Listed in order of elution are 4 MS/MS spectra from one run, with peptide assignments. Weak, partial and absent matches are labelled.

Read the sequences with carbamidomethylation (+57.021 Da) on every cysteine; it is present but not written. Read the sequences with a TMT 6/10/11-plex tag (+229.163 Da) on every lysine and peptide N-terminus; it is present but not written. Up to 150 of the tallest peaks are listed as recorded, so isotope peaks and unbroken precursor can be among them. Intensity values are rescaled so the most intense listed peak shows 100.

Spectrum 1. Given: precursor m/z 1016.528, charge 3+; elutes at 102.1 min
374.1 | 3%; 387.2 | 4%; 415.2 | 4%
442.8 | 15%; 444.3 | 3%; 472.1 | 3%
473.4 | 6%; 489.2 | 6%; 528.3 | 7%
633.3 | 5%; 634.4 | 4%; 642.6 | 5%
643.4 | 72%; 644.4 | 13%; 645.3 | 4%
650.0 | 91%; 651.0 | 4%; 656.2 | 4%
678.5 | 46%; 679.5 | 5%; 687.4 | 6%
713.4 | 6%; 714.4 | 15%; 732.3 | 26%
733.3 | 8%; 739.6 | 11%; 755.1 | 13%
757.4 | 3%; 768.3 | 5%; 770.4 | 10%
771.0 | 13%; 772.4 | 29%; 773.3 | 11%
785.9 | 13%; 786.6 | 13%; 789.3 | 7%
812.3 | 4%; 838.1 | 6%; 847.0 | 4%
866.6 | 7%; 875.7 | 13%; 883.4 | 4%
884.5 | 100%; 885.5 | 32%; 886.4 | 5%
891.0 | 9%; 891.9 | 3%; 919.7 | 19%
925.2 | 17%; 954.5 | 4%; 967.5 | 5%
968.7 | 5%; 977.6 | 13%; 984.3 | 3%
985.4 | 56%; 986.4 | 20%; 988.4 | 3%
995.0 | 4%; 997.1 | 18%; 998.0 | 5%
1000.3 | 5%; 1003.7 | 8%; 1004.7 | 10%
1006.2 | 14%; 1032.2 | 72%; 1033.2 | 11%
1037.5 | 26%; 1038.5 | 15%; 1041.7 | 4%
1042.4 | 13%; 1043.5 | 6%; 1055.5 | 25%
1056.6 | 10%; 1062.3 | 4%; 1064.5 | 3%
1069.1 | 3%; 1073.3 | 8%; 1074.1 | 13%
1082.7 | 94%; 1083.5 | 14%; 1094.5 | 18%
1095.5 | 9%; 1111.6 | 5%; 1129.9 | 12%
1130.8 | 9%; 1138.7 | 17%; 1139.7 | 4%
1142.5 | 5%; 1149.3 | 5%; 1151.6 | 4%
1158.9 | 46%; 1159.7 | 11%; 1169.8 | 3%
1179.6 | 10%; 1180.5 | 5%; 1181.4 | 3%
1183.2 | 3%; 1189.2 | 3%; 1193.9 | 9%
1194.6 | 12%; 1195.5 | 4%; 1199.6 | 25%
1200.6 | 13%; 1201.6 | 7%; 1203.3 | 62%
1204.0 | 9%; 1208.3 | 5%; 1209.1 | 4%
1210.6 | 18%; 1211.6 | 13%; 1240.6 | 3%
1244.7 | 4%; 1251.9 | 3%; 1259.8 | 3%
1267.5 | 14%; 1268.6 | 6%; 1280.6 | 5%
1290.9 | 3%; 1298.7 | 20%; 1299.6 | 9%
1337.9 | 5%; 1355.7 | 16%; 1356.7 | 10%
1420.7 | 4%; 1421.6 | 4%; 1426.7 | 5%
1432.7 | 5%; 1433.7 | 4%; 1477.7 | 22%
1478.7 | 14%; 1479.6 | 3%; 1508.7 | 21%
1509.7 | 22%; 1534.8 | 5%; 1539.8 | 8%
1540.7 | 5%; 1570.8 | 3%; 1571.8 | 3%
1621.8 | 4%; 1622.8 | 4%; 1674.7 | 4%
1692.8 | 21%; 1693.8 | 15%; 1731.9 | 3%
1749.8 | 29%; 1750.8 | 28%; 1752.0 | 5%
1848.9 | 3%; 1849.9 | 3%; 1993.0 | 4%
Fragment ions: 473.4: y2 +PK | 643.4: y4 +P[Oxidation]G | 714.4: y5 +A | 884.5: y7 +P[Oxidation]G | 442.8: y7²⁺ | 1298.7: y11 | 650.0: y11²⁺ | 1355.7: y12 +G | 678.5: y12²⁺ | 1426.7: y13 +A | 757.4: y14²⁺ +S | 1570.8: y15 +G | 785.9: y15²⁺ | 891.0: y17²⁺ +PI | 919.7: y18²⁺ +G | 1003.7: y20²⁺ +PA | 1032.2: y21²⁺ +G | 1158.9: y24²⁺ +GPV | 1208.3: y25²⁺ +V | 374.1: b2 +GS | 489.2: b3 +D | 633.3: b5 +GS | 732.3: b6 +V | 789.3: b7 +G | 985.4: b9 +PV | 1042.4: b10 +G | 1210.6: b12 +PA | 1267.5: b13 +G | 1477.7: b15 +PI | 739.6: b15²⁺ | 1534.8: b16 +G | 1621.8: b17 +S | 1692.8: b18 +A | 847.0: b18²⁺ | 1749.8: b19 +G | 875.7: b19²⁺ | 1082.7: b23²⁺ | 1203.3: b26²⁺ +P[Oxidation]GA | 967.5: b9-H2O | 1731.9: b19-H2O | 1129.9: y23²⁺ or b24-H2O²⁺ | 644.4: y4 13C | 733.3: b6 13C | 885.5: y7 13C | 986.4: b9 13C | 1043.5: b10 13C | 1211.6: b12 13C | 1268.6: b13 13C | 1299.6: y11 13C | 1356.7: y12 13C | 1478.7: b15 13C | 1571.8: y15 13C | 1622.8: b17 13C | 1693.8: b18 13C | 1750.8: b19 13C
Candidates:
- GSDGSVGPVGPAGPIGSAGPP[Oxidation]GFP[Oxidation]GAP[Oxidation]GPK (prob. 0.70)
- other (prob. 0.30)
Measured neutral mass: 3046.562 Da

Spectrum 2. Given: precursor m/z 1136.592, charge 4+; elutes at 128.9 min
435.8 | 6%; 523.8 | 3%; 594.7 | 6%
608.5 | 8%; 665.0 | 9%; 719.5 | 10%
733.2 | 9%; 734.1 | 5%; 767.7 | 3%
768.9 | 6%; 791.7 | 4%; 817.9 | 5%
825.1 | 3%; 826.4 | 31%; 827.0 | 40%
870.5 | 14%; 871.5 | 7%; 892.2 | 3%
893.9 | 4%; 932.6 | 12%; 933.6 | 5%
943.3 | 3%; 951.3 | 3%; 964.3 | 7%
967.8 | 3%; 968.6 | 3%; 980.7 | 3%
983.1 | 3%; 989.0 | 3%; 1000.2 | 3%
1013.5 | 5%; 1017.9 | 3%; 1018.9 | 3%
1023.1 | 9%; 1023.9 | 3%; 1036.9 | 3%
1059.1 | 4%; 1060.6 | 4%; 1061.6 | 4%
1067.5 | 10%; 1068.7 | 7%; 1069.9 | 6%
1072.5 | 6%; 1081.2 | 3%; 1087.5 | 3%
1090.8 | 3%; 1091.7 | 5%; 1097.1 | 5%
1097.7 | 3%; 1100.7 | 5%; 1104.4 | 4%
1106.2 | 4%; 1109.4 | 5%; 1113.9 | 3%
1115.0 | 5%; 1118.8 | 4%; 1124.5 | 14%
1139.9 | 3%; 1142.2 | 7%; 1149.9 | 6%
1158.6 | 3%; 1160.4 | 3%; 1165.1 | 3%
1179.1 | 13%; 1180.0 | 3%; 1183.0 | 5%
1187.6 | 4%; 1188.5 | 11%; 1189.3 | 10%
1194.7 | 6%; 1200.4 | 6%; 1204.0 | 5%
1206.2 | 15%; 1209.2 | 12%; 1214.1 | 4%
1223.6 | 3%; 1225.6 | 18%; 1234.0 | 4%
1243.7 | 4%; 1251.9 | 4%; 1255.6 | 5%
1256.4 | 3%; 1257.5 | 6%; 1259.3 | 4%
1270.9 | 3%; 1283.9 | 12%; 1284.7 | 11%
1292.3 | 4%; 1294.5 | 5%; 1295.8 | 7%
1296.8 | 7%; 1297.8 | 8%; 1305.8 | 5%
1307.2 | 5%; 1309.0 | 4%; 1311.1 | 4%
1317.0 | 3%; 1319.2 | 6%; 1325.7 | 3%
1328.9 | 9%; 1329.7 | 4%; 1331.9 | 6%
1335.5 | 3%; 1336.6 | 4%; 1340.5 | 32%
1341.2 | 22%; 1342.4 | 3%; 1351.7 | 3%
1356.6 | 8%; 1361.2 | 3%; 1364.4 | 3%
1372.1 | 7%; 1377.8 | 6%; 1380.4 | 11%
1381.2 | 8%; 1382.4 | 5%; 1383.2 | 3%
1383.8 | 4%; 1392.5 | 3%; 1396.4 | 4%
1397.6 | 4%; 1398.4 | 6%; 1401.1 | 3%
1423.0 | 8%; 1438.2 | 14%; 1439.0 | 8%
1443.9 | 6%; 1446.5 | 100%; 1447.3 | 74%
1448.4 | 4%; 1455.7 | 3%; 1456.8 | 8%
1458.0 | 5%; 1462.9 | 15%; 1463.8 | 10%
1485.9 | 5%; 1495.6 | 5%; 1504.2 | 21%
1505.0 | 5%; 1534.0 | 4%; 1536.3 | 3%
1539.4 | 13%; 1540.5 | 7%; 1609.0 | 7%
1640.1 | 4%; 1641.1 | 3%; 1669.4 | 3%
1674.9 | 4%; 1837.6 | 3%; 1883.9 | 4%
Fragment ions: 1223.6: y10 | 1283.9: y22²⁺ | 1340.5: y23²⁺ +L | 1446.5: y25²⁺ +PD | 1504.2: y26²⁺ +D | 1539.4: y27²⁺ +A | 870.5: b4 | 608.5: b8²⁺ | 665.0: b9²⁺ +L | 733.2: b10²⁺ +H | 826.4: b12²⁺ +AD | 1067.5: b17²⁺ | 1462.9: y12-H2O | 1328.9: b9 or b33-H2O³⁺ | 871.5: b4 13C | 1463.8: y12-H2O 13C
Candidates:
- KAPDAGGCLHADPDLGVLCPTGCQLQEALLQQERPIR with an M+1 precursor (prob. 0.35)
- KAPDAGGCLHADPDLGVLCPTGCQLQEALLQQ[Deamidated]ERPIR (prob. 0.15)
- KAPDAGGCLHADPDLGVLCPTGCQLQEALLQ[Deamidated]QERPIR (prob. 0.15)
- KAPDAGGCLHADPDLGVLCPTGCQ[Deamidated]LQEALLQQERPIR (prob. 0.10)
- other (prob. 0.25)
Measured neutral mass: 4542.339 Da (M+1 peak)

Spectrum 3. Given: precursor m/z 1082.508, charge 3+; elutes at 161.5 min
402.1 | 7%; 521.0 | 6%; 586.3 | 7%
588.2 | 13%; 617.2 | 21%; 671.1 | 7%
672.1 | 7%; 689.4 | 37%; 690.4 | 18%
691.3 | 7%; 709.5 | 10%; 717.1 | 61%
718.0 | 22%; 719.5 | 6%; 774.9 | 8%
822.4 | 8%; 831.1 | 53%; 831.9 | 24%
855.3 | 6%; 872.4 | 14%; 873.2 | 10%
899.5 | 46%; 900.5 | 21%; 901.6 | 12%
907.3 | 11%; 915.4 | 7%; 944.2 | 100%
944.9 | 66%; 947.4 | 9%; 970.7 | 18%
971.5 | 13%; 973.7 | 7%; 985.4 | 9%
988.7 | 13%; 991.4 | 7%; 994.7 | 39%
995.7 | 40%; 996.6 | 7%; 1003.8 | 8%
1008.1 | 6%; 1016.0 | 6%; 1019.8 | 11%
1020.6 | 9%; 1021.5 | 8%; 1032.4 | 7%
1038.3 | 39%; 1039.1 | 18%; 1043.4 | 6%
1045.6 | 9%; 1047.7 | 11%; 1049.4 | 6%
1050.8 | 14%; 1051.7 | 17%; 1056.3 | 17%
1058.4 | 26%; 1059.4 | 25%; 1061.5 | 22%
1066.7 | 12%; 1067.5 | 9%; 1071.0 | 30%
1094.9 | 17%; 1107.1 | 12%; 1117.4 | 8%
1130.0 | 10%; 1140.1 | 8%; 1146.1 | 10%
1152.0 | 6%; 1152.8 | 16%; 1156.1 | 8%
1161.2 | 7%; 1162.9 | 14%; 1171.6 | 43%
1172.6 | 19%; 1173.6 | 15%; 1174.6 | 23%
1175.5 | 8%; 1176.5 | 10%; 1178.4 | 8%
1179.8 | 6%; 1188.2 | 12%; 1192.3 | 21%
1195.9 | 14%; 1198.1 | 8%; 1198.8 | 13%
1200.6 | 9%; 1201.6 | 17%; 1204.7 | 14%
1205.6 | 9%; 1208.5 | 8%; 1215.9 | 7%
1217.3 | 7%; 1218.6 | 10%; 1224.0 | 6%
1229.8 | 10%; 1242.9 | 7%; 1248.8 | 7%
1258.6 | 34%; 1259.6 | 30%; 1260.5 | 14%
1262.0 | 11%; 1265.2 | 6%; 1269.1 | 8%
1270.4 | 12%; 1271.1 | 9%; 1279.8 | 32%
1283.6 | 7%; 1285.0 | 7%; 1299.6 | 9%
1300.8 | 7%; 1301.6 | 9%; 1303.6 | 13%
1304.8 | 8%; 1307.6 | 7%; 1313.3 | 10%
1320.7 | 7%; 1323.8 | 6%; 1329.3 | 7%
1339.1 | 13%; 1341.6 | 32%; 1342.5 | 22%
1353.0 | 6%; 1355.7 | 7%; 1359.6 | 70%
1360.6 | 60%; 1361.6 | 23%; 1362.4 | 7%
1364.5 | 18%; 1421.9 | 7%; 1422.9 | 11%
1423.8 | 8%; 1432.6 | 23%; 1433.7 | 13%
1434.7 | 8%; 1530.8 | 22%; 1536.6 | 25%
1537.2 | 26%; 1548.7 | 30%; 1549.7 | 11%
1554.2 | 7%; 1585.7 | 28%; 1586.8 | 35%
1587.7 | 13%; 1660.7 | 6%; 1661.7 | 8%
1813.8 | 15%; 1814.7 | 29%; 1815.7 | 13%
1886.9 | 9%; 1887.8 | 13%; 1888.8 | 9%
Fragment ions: 588.2: y5 | 689.4: y6 +T | 899.5: y8 +PI | 970.7: y9 +A | 1204.7: y11 +SM[Oxidation] | 1432.6: y13 +PM | 717.1: y13²⁺ | 1660.7: y15 +PM | 831.1: y15²⁺ | 1886.9: y17 +PE | 944.2: y17²⁺ | 994.7: y18²⁺ +T | 1038.3: y19²⁺ +S | 1269.1: y22²⁺ +YWL | 872.4: b5 | 1058.4: b6 +W | 1171.6: b7 +L | 1258.6: b8 +S | 1359.6: b9 +T | 1585.7: b11 +PE | 1813.8: b13 +PM | 1422.9: b23²⁺ | 855.3: b5-NH3 | 1341.6: b9-H2O | 1320.7: b21-H2O²⁺ | 690.4: y6 13C | 873.2: b5 13C | 900.5: y8 13C | 971.5: y9 13C | 1172.6: b7 13C | 1205.6: y11 13C | 1259.6: b8 13C | 1342.5: b9-H2O 13C | 1360.6: b9 13C | 1433.7: y13 13C
Candidates:
- NDYSYWLSTPEPMPMSM[Oxidation]APITGENIR (prob. 0.80)
- NDYSYWLSTPEPMPM[Oxidation]SMAPITGENIR (prob. 0.10)
- NDYSYWLSTPEPMP[Oxidation]MSMAPITGENIR (prob. 0.10)
Positional isomers that this scan does not fully resolve.
Measured neutral mass: 3244.502 Da

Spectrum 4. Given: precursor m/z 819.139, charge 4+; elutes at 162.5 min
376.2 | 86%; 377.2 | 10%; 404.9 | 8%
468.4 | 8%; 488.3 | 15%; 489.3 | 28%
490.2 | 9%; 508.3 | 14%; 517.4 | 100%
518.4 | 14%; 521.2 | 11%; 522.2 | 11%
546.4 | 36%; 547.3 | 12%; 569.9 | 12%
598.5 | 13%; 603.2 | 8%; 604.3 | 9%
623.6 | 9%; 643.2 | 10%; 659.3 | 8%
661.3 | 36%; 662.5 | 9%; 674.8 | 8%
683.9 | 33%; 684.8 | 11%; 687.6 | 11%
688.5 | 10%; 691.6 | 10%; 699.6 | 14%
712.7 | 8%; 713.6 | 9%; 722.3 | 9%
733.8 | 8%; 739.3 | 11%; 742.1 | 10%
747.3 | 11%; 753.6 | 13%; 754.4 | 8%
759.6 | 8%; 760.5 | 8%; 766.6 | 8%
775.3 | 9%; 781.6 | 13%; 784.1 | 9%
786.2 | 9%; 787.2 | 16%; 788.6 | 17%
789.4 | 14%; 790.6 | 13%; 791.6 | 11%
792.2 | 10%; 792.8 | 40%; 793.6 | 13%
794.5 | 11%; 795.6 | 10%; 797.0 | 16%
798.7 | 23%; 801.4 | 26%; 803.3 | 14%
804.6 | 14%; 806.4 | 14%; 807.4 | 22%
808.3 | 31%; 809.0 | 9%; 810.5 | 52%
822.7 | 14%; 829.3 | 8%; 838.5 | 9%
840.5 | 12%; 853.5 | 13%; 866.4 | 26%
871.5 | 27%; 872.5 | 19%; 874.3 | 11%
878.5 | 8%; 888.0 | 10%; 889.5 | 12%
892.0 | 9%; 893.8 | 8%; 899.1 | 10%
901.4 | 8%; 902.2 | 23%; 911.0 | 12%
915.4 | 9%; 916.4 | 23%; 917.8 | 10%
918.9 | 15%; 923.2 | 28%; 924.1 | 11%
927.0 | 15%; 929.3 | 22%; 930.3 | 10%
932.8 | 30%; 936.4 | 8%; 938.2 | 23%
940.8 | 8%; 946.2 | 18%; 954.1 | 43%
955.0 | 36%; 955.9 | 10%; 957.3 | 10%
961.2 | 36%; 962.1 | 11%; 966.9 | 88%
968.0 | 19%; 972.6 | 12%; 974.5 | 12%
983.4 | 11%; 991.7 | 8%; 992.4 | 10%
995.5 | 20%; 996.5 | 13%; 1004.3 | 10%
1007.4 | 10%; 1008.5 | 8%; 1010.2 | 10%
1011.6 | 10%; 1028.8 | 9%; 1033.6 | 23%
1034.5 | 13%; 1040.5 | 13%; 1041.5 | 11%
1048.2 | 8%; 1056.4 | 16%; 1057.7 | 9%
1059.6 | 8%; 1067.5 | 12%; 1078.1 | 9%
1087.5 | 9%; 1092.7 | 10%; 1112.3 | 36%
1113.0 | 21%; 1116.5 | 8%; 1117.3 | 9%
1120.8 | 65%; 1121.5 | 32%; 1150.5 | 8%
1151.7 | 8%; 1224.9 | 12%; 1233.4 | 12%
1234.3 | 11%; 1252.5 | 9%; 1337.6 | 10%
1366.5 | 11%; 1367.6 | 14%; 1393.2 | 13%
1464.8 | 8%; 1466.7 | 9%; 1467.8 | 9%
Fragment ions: 376.2: y1 +K | 489.3: y2 +L | 546.4: y3 +G | 661.3: y4 +D | 808.3: y5 +F | 936.4: y7 +GA | 1033.6: y8 +P | 517.4: y8²⁺ | 683.9: y11²⁺ +GFE | 954.1: y16²⁺ | 1011.6: y17²⁺ +N[Deamidated] | 1007.4: b6 | 1252.5: b9 +MGG | 1367.6: b10 +N[Deamidated] | 911.0: b14²⁺ | 1056.4: b17²⁺ +SGF | 1120.8: b18²⁺ +E | 1393.2: b24²⁺ | 1059.6: y19-H2O²⁺ | 377.2: y1 13C | 490.2: y2 13C | 547.3: y3 13C | 662.5: y4 13C | 1008.5: b6 13C | 1034.5: y8 13C
Candidates:
- NM[Oxidation]NCIEMGGN[Deamidated]PLENSGFEPGAFDGLK (prob. 0.50)
- N[Deamidated]MNCIEM[Oxidation]GGNPLENSGFEPGAFDGLK (prob. 0.15)
- NMNCIEM[Oxidation]GGN[Deamidated]PLENSGFEPGAFDGLK (prob. 0.10)
- NMN[Deamidated]CIEM[Oxidation]GGNPLENSGFEPGAFDGLK (prob. 0.10)
- other (prob. 0.15)
Positional isomers that this scan does not fully resolve.
Measured neutral mass: 3272.527 Da

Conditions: The sample comes from Homo sapiens. The proteins underwent trypsin digestion. The measurements used Orbitrap Fusion as the mass spectrometer and CID for fragmentation. Fragment masses are of low resolution, good to about 0.5 m/z.